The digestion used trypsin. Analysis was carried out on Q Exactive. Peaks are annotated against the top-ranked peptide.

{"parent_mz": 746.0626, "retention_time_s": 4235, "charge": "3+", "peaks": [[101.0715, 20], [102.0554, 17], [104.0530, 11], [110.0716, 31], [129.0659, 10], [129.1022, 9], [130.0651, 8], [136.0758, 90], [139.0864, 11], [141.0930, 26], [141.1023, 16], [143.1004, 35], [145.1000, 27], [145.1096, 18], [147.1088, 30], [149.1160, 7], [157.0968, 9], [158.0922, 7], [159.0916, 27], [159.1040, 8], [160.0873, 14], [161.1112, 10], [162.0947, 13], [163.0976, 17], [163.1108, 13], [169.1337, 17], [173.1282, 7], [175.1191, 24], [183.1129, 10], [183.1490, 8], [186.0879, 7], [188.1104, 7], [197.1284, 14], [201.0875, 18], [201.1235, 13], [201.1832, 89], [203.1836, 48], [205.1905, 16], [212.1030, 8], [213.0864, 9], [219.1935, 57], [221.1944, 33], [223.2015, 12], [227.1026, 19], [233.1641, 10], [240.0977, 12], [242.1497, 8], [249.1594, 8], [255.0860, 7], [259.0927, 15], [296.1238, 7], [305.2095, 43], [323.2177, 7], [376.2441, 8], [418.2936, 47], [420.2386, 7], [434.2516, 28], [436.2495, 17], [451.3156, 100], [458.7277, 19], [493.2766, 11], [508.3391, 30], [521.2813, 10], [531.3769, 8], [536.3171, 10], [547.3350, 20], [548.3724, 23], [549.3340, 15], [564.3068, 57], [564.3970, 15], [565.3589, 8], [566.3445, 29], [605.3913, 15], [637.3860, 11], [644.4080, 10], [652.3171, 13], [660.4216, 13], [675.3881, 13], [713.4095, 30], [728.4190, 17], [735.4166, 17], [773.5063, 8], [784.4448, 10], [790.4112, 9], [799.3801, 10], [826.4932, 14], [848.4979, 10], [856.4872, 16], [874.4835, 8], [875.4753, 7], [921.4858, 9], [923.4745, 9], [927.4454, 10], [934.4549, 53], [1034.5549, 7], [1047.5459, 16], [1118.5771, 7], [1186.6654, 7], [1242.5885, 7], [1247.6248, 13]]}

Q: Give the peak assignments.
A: 451.3156: y1; 136.0758: imm Y; 564.3068: b3; 934.4549: b7; 305.2095: intact tag; 713.4095: y3; 566.3445: y2; 436.2495: b1; 102.0554: imm E; 1047.5459: b8; 826.4932: y4; 1247.6248: b10; 104.0530: imm M; 493.2766: b2; 536.3171: a3; 790.4112: b5; 242.1497: internal-GLA; 1118.5771: b9

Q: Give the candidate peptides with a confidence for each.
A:
1. [+304.2054]-MGAPESGLAEYLFDK[+304.2054]	firm

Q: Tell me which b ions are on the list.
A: b1, b2, b3, b5, b7, b8, b9 and b10.

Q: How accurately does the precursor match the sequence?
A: The m/z calculates to 746.0642, so the error is -2.1 ppm.

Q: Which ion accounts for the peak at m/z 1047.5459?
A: The peak at m/z 1047.5459 is assigned to b8, which represents the first 8 residues (MGAPESGL), charge 1+.

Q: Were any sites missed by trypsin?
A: Count: 0.